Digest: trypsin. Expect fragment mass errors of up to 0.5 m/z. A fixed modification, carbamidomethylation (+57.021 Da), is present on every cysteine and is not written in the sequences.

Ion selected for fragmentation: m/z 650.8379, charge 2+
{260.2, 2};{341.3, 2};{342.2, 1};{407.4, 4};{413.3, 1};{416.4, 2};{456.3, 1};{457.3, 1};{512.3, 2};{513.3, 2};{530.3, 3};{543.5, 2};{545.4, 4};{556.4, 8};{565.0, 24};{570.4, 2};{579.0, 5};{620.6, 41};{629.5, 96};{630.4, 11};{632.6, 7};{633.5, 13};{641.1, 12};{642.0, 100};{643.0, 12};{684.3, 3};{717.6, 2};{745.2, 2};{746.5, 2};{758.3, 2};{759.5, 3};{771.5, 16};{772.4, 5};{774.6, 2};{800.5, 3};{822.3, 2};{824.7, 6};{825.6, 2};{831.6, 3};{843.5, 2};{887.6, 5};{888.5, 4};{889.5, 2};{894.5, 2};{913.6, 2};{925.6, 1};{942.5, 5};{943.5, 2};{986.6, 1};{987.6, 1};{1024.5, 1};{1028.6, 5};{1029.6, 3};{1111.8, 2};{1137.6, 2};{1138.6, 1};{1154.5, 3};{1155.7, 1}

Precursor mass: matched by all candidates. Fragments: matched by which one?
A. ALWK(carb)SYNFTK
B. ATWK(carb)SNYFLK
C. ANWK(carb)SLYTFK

B - ATWK(carb)SNYFLK. Ion matches (b and y): 3 for A, 11 for B and 4 for C.

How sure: 90%
Ions assigned: y2 (260.2) | b3-H2O (341.3) | y3 (407.4) | b4 (530.3) | y8++ (565.0) | y4 (570.4) | precursor-H2O++ (642.0) | y5 (684.3) | y6 (771.5) | y6 M+1 (772.4) | y7 (942.5) | y7 M+1 (943.5) | b9-NH3 (1137.6) | b9-NH3 M+1 (1138.6) | b9 (1154.5) | b9 M+1 (1155.7)